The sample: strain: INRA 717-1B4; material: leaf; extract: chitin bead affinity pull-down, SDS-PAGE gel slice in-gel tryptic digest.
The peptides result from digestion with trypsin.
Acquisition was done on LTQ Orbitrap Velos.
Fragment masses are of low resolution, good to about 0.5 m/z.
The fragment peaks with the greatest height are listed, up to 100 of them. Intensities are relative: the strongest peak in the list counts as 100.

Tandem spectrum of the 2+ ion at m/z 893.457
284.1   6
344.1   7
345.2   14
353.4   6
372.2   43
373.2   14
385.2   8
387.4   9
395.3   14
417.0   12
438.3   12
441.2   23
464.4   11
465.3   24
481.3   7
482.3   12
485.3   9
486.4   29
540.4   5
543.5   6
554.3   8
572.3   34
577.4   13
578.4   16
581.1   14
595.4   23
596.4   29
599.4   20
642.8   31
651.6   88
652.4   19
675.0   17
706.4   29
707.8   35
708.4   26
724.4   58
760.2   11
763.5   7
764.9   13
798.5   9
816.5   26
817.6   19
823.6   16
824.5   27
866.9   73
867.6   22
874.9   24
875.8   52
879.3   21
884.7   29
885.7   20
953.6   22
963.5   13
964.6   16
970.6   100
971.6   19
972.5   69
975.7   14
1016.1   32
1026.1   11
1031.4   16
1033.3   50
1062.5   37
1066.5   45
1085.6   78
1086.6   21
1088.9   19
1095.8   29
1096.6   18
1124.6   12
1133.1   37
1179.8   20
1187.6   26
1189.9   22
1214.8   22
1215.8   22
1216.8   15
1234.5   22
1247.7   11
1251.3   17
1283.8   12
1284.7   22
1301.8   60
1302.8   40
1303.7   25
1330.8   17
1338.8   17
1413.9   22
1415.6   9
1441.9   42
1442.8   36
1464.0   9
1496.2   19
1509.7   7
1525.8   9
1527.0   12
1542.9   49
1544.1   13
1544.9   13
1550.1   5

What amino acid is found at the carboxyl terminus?
That is lysine (K).

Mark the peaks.
345.2 is y_3, 482.3 is y_4, 595.4 is y_5, 724.4 is y_6, 823.6 is y_7, 970.6 is y_8, 1085.6 is y_9, 543.5 is y_9 2+, 1214.8 is y_10, 1301.8 is y_11, 651.6 is y_11 2+, 707.8 is y_12 2+, 372.2 is b_3, 485.3 is b_4, 572.3 is b_5, 816.5 is b_7, 963.5 is b_8, 1062.5 is b_9, 1441.9 is b_12, 1542.9 is b_13, 464.4 is y_4-H2O, 465.3 is y_4-NH3, 577.4 is y_5-H2O, 578.4 is y_5-NH3, 706.4 is y_6-H2O, 953.6 is y_8-NH3, 1509.7 is y_13-H2O, 554.3 is b_5-H2O, 798.5 is b_7-H2O, 1525.8 is b_13-NH3, 344.1 is a_3, 884.7 is parent-H2O 2+, 373.2 is b_3 M+1, 971.6 is y_8 M+1, 1086.6 is y_9 M+1, 1302.8 is y_11 M+1, 1442.8 is b_12 M+1, 1544.1 is b_13 M+1

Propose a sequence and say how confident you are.
[Gln->pyro-Glu]-QFLLSEDFVEIHTPK (99%)

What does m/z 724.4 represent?
The identity of the m/z 724.4 peak is y_6: the last 6 residues (EIHTPK), charge 1+.

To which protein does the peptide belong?
aspartate--tRNA ligase (POPTR_006G085400, B9HBL6, Populus trichocarpa), residues 252 to 266; the same sequence is also encoded elsewhere (other genes: 2).